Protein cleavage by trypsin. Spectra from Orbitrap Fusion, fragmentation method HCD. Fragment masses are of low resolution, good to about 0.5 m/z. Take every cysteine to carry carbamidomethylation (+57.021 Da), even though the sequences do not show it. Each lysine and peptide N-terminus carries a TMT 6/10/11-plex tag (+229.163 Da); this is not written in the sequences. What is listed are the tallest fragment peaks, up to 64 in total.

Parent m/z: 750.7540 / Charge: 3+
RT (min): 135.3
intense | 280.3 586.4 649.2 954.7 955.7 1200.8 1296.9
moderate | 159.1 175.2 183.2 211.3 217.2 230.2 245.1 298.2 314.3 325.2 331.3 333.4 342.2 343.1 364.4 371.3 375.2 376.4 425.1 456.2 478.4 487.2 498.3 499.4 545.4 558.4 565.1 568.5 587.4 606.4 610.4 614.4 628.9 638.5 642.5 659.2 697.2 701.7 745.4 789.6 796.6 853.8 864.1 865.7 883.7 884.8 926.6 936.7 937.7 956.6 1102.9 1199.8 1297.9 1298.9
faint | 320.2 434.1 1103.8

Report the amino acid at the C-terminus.
R, that is, arginine.

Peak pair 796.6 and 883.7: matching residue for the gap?
Here the gap is 87.1, a match for serine (S) with its residue mass of 87.0.

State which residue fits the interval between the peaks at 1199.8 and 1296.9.
The peaks are 97.1 apart, matching proline (P) with residue mass 97.1.

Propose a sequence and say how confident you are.
TPASPLSAPPFPLSLPSWR
Match probability: 0.99

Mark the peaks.
mz,ion
955.7,y8
586.4,b4
954.7,b8
649.2,y11^2
1296.9,y11
1199.8,y10
865.7,b7-H2O
1297.9,y11 iso1
956.6,y8 iso1
568.5,b4-H2O
587.4,b4 iso1
545.4,y4
883.7,b7
175.2,y1
796.6,b6
331.3,b1
884.8,b7 iso1
697.2,b12^2
936.7,b8-H2O or b17-H2O^2
853.8,b15^2
159.1,imm W

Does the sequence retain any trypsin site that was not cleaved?
Zero missed sites.

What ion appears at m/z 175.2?
The peak at m/z 175.2 is the ion y1, which here means the last residue (R), charge 1+.

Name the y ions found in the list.
y1, y4, y8, y10 and y11.